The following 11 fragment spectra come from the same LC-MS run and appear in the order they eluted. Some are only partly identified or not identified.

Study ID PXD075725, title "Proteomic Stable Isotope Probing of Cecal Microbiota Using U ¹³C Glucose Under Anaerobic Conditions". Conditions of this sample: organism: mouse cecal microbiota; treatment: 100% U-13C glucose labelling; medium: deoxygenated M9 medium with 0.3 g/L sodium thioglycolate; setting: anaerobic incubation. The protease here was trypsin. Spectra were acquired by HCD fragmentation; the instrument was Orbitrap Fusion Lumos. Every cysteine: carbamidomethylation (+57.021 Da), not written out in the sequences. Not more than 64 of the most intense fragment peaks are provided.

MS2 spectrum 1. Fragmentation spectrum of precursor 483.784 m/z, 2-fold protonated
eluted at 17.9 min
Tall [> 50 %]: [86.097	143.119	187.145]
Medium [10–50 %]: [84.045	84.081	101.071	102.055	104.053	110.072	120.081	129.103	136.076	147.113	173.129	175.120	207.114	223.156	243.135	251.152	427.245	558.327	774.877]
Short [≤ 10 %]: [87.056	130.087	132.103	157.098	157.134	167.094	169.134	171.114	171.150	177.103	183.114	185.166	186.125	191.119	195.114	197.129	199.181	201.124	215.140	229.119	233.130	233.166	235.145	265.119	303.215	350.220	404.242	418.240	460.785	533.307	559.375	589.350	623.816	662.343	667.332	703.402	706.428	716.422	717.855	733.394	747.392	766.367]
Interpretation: HLVKVEEI
Confidence in the match: 0.95
Alternative assignments: none close
Monoisotopic mass: 965.5546 Da | Explained intensity: 34% | Bonds covered: 4 of 7
Interpreted peaks:
mz,ion
132.103,y1
716.422,y6
251.152,b2
350.220,b3
706.428,b6
418.240,b7++
243.135,y2-H2O
559.375,b5-H2O
223.156,a2
84.045,imm. E-H2O
84.081,imm. K-NH3
86.097,imm. L/I
102.055,imm. E
110.072,imm. H

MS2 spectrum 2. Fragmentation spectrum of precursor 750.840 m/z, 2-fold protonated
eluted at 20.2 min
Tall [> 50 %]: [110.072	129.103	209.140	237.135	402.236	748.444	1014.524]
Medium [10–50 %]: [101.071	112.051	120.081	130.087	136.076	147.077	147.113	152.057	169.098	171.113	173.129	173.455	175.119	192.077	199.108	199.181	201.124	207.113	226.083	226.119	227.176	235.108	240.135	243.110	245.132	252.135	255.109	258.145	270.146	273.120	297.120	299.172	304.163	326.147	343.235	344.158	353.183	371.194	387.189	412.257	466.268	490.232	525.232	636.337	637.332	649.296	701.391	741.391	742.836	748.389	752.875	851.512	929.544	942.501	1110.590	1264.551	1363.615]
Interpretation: HVGDMNELTAEER
Confidence in the match: 0.90
Alternative assignments: none close
Monoisotopic mass: 1499.6675 Da | Explained intensity: 18% | Bonds covered: 4 of 12
Interpreted peaks:
mz,ion
175.119,y1
304.163,y2
1264.551,y11
1363.615,y12
237.135,b2
209.140,a2
110.072,imm. H

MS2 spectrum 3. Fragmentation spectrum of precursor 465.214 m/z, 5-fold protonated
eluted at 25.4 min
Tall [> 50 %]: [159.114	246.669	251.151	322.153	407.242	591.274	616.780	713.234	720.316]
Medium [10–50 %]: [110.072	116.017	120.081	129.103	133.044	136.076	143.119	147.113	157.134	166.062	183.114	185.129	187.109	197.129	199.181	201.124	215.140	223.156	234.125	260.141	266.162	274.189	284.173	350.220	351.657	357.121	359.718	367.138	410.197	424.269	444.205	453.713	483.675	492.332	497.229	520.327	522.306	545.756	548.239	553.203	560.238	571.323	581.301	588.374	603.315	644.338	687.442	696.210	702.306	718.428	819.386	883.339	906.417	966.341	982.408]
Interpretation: LHVGICGEHGGDPSSVEFCHK
Confidence in the match: 0.99
Alternative assignments: none close
Monoisotopic mass: 2321.0317 Da | Explained intensity: 58% | Bonds covered: 14 of 20
Interpreted peaks:
mz,ion
147.113,y1
284.173,y2
444.205,y3
591.274,y4
720.316,y5
819.386,y6
410.197,y6++
906.417,y7
453.713,y7++
497.229,y8++
545.756,y9++
548.239,y15+++
251.151,b2
350.220,b3
407.242,b4
520.327,b5
616.780,b12++
129.103,y1-H2O
266.162,y2-H2O
702.306,y5-H2O
351.657,y5-H2O++
223.156,a2
492.332,a5
159.114,internal-SV-CO
187.109,internal-SV
367.138,internal-HGGD
110.072,imm. H
120.081,imm. F
133.044,imm. C(cam)

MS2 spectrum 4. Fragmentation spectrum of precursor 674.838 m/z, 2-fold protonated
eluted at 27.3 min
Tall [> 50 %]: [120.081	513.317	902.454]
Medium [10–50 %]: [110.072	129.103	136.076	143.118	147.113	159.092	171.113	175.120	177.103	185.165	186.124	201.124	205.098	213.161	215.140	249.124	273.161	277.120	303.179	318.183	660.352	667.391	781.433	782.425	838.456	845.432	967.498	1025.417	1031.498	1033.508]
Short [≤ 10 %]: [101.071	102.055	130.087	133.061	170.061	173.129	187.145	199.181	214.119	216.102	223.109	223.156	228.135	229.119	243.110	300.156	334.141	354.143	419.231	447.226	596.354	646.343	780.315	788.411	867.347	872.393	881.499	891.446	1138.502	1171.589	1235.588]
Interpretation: IGFEGGQM[+15.9949]PLQR
Confidence in the match: 0.95
Alternative assignments: none close
Monoisotopic mass: 1347.6605 Da | Explained intensity: 51% | Bonds covered: 10 of 11
Interpreted peaks:
mz,ion
175.120,y1
303.179,y2
513.317,y4
660.352,y5
788.411,y6
845.432,y7
902.454,y8
1031.498,y9
1235.588,y11
171.113,b2
318.183,b3
447.226,b4
596.354,y5-CH4SO
781.433,y7-CH4SO
838.456,y8-CH4SO
967.498,y9-CH4SO
1171.589,y11-CH4SO
143.118,a2
419.231,a4
243.110,internal-GGQ
334.141,internal-GFE
101.071,imm. Q
102.055,imm. E
120.081,imm. F

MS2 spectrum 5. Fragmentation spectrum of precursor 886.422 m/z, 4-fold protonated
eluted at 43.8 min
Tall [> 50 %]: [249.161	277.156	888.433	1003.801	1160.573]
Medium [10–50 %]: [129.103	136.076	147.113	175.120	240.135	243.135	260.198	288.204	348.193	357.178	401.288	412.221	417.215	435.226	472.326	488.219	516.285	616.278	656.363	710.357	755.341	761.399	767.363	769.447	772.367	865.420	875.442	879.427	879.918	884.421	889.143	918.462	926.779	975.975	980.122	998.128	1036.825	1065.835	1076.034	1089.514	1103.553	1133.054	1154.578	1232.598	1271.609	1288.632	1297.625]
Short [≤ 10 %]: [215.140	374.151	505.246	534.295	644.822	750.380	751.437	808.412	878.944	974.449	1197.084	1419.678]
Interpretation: LYASVACGQEAQNSIDSNSKPGYREGLEEELK
Confidence in the match: 0.90
Alternative assignments: none close
Monoisotopic mass: 3541.6631 Da | Explained intensity: 43% | Bonds covered: 15 of 31
Interpreted peaks:
mz,ion
147.113,y1
260.198,y2
710.357,y12++
918.462,y16++
975.975,y17++
1076.034,y19++
1133.054,y20++
1197.084,y21++
1232.598,y22++
926.779,y25+++
980.122,y26+++
1003.801,y27+++
1036.825,y28+++
1065.835,y29+++
1089.514,y30+++
277.156,b2
348.193,b3
435.226,b4
534.295,b5
129.103,y1-H2O
417.215,b4-H2O
516.285,b5-H2O
249.161,a2
215.140,internal-LE-CO
243.135,internal-LE
136.076,imm. Y

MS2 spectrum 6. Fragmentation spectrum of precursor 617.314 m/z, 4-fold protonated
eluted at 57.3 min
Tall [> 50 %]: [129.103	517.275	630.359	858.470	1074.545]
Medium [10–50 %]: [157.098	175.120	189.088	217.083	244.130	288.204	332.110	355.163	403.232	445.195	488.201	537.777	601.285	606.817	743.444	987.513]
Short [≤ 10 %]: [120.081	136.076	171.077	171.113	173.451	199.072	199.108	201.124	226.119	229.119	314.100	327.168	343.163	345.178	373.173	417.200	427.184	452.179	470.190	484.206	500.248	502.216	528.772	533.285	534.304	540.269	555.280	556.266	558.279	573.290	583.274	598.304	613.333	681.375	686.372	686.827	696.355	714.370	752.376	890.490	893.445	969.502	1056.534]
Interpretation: REDLEHLAHMGTLPGQFPYVR
Confidence in the match: 0.90
Alternative assignments: none close
Monoisotopic mass: 2465.2274 Da | Explained intensity: 10% | Bonds covered: 5 of 20
Interpreted peaks:
mz,ion
175.120,y1
534.304,y4
681.375,y5
893.445,b7
752.376,b13++
517.275,y4-NH3
686.827,b12-H2O++
120.081,imm. F
136.076,imm. Y
Another precursor seems to contribute: GVSEDILNDLR (2+), giving b2 157.098, b3 244.130, y2 288.204, b4 373.173, y3 403.232, b5 488.201, b6 601.285, y5 630.359, b7 714.370, y6 743.444, y7 858.470, y8 987.513, y9 1074.545

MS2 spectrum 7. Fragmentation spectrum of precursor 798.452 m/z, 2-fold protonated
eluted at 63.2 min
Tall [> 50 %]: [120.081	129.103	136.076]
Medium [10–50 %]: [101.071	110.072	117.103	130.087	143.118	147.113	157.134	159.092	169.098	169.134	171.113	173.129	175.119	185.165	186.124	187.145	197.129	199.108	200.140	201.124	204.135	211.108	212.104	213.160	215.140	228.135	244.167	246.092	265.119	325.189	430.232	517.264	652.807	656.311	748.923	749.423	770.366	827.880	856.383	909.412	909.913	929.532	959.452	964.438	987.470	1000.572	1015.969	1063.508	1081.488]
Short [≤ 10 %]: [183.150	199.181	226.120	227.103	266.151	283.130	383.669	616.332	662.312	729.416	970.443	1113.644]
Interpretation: VPTANLASILVSPEGK
Confidence in the match: 0.99
Alternative assignments: none close
Monoisotopic mass: 1594.8930 Da | Explained intensity: 25% | Bonds covered: 10 of 15
Interpreted peaks:
mz,ion
147.113,y1
204.135,y2
430.232,y4
517.264,y5
616.332,y6
729.416,y7
929.532,y9
1000.572,y10
748.923,y15++
197.129,b2
129.103,y1-H2O
130.087,y1-NH3
186.124,y2-H2O
169.134,a2
749.423,y15++ isotope

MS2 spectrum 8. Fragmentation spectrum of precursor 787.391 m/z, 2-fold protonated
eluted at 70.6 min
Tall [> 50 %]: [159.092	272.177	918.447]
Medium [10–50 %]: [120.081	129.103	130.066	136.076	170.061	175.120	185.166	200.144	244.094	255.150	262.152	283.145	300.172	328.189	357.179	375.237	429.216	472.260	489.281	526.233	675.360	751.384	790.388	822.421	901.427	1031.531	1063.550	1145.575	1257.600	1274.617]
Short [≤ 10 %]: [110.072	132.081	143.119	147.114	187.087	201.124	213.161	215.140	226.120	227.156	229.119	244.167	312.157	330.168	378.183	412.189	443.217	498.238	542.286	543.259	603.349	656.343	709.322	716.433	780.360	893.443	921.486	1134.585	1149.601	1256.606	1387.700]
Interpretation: WLENLQDWNLSR
Confidence in the match: 0.99
Alternative assignments: none close
Monoisotopic mass: 1572.7685 Da | Explained intensity: 57% | Bonds covered: 11 of 11
Interpreted peaks:
mz,ion
175.120,y1
262.152,y2
375.237,y3
489.281,y4
675.360,y5
790.388,y6
918.447,y7
1031.531,y8
1145.575,y9
1274.617,y10
1387.700,y11
300.172,b2
429.216,b3
543.259,b4
656.343,b5
901.427,y7-NH3
1256.606,y10-H2O
1257.600,y10-NH3
526.233,b4-NH3
272.177,a2
201.124,internal-LS
244.094,internal-EN
357.179,internal-LEN
159.092,imm. W

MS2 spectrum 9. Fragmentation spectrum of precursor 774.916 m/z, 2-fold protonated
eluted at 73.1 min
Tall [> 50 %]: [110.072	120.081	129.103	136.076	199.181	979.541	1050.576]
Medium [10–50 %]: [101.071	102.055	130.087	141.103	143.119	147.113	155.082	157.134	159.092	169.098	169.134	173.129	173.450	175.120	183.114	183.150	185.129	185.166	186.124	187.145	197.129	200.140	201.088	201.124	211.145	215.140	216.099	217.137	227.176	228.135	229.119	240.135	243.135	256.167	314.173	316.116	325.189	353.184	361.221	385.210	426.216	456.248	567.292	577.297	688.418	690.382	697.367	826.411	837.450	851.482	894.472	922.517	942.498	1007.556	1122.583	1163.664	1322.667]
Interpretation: IIAEDLGFLTDSVR
Confidence in the match: 0.99
Alternative assignments: none close
Monoisotopic mass: 1547.8195 Da | Explained intensity: 26% | Bonds covered: 9 of 13
Interpreted peaks:
mz,ion
175.120,y1
361.221,y3
577.297,y5
690.382,y6
837.450,y7
894.472,y8
1007.556,y9
1122.583,y10
1322.667,y12
227.176,b2
199.181,a2
314.173,internal-IAE
316.116,internal-AED
102.055,imm. E
120.081,imm. F

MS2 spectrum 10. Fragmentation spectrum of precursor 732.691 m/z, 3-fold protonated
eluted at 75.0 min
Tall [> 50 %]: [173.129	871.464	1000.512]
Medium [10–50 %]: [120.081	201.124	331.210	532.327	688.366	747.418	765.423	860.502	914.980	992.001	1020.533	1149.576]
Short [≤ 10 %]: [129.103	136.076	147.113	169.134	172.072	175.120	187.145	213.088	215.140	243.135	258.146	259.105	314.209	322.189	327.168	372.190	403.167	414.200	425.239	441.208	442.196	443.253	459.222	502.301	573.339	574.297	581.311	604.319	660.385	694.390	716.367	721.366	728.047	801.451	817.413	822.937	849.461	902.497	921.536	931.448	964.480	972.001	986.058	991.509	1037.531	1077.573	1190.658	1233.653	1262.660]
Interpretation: YPENWAGLSFETLDAVQQK
Confidence in the match: 0.90
Alternative assignments: none close
Monoisotopic mass: 2195.0535 Da | Explained intensity: 10% | Bonds covered: 6 of 18
Interpreted peaks:
mz,ion
147.113,y1
502.301,y4
573.339,y5
688.366,y6
801.451,y7
902.497,y8
129.103,y1-H2O
258.146,y2-NH3
120.081,imm. F
136.076,imm. Y

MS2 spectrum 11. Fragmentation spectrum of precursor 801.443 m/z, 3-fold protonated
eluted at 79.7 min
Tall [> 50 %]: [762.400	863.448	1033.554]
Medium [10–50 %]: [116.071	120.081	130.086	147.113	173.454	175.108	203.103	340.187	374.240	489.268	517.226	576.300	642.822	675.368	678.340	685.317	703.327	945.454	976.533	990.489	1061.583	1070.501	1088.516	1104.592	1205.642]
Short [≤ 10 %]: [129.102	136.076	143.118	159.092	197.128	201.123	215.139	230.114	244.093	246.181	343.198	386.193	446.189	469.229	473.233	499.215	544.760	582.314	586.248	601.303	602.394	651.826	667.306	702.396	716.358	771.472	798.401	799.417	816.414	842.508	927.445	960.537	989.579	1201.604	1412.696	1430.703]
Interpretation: SALQNATSVAATLLTTESVVANIK
Confidence in the match: 0.60
Alternative assignments: none close
Interpreted peaks:
mz,ion
147.113,y1
374.240,y3
960.537,y9
1061.583,y10
129.102,y1-H2O
130.086,y1-NH3